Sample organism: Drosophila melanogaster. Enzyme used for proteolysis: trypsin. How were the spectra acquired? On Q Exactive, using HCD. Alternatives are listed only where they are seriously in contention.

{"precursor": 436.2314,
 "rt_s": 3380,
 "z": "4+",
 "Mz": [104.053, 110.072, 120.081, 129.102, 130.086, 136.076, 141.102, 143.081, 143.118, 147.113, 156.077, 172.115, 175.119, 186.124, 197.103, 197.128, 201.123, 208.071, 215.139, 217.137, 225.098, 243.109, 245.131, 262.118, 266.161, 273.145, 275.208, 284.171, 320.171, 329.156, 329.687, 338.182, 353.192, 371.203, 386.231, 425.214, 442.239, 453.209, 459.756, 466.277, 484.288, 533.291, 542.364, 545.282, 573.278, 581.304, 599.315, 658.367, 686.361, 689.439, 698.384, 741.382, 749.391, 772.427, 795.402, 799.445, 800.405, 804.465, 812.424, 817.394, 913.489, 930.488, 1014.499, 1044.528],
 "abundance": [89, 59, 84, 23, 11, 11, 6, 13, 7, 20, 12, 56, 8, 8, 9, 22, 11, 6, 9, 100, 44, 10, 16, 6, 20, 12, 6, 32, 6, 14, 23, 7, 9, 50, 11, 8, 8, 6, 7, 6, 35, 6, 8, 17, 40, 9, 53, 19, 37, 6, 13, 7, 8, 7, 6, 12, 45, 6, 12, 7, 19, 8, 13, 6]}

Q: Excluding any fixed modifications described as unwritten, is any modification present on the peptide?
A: None.

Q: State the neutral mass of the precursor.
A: 1740.896 Da, i.e. (m/z − 1.00728) × 4.

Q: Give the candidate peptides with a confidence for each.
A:
1. MLGDRPFLNVDISHK (very high, 99%)

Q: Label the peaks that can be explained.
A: y1 147.113, y2 284.171, y3 371.203, y4 484.288, y5 599.315, y6 698.384, y7 812.424, y13^2+ 749.391, b2 245.131, b5 573.278, b7 817.394, b8 930.488, b9 1044.528, b12^2+ 686.361, y1-H2O 129.102, y1-NH3 130.086, y2-H2O 266.161, y3-H2O 353.192, y4-H2O 466.277, y5-H2O 581.304, y7-NH3 795.402, a2 217.137, a5 545.282, int SH-CO 197.103, int IS 201.123, int SH 225.098, int ISH-H2O 320.171, int GDR 329.156, int ISH 338.182, int LGDR 442.239, int DISH 453.209, imm M 104.053, imm H 110.072, imm F 120.081